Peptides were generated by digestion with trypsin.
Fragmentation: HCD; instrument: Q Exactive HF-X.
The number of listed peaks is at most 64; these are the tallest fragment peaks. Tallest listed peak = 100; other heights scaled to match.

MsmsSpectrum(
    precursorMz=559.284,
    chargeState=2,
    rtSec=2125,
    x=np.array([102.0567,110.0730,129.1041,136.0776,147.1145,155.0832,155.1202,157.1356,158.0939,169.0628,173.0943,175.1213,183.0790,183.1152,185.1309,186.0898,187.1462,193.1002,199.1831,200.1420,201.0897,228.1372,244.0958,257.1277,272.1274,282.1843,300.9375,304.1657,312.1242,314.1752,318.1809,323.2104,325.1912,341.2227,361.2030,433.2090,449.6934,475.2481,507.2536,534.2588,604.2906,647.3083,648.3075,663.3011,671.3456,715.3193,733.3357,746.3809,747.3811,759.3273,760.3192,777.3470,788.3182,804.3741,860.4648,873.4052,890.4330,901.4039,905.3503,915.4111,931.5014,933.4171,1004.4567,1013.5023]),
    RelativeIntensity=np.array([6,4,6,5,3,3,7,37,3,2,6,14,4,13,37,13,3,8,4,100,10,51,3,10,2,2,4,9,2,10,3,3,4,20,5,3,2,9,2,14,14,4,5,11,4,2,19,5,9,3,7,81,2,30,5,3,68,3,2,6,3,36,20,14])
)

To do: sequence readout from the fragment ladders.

Precursor neutral mass is 1116.553 Da (m/z 559.284, charge state 2+).

y series, C-terminal end first, starting from the mass of water plus a proton (19.018):
y1 175.1213: +156.1035 = R
y2 304.1657: +129.0444 = E
y3 433.2090: +129.0433 = E
y4 534.2588: +101.0498 = T
y5 663.3011: +129.0423 = E
y6 777.3470: +114.0459 = N
y7 890.4330: +113.0860 = L/I
From the final y ion to the whole peptide (MH+): 227.13 = possibly A + R, or L/I + N, or Q + V

The b series goes from the N-terminus, and its starting value is a proton (1.007):
b2 228.1372: +227.1299 = possibly A + R, or L/I + N, or Q + V
b3 341.2227: +113.0855 = L/I

Sequence with mass gaps: (227.1299 Da)LNETEER. L = Leu or Ile.

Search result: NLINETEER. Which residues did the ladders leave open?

227.1299: NL, 227.127 by calculation
Whole peptide: calculated 1116.541 Da, measured 1116.553.

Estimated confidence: high, 99%
Assignments: immonium E (102.0567) | y1-NH3 (158.0939) | y1 (175.1213) | a2 (200.1420) | b2 (228.1372) | NE internal (244.0958) | y2 (304.1657) | b3-H2O (323.2104) | b3 (341.2227) | y3 (433.2090) | y4 (534.2588) | y5 (663.3011) | y6-NH3 (760.3192) | y6 (777.3470) | y7-NH3 (873.4052) | y7 (890.4330)
Further peaks fit a co-eluting peptide: ANALVDDVNGK (2+, m/z 558.30): y1 (147.1145) | b2 (186.0898) | b3 (257.1277) | y3 (318.1809) | y6 (647.3083) | y7 (746.3809)